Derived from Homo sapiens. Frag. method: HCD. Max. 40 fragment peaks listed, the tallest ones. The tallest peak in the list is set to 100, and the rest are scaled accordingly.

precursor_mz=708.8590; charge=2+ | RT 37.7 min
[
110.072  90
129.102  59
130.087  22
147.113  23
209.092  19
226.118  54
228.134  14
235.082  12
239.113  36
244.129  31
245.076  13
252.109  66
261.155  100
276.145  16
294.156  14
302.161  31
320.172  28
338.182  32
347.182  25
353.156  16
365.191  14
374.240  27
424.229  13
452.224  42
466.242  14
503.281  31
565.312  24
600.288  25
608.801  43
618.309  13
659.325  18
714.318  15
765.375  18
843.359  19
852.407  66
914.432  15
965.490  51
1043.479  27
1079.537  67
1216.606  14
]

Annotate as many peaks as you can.
147.113: y1 +K, 261.155: y2 +N, 374.240: y3 +I, 503.281: y4 +E, 618.309: y5 +D, 765.375: y6 +F, 852.407: y7 +S, 965.490: y8 +L, 1079.537: y9 +N, 1216.606: y10 +H, 608.801: y10^2+, 659.325: y11^2+ +T, 338.182: b3 +VTH, 452.224: b4 +N, 565.312: b5 +L, 914.432: b8 +SFD, 1043.479: b9 +E, 129.102: y1-H2O, 130.087: y1-NH3, 244.129: y2-NH3, 320.172: b3-H2O, 424.229: a4, 228.134: int NL, 239.113: int TH, 245.076: int DE, 252.109: int HN, 353.156: int THN, 365.191: int HNL, 466.242: int THNL, 110.072: H immonium

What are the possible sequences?
VTHNLSFDEINK
Confidence: 99%

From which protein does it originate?
Alcohol dehydrogenase class-3 (ADH5, P11766), residues 346 to 357.

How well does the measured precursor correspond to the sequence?
The calculated m/z is 708.8595, so the error is -0.7 ppm.

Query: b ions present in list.
b3, b4, b5, b8 and b9.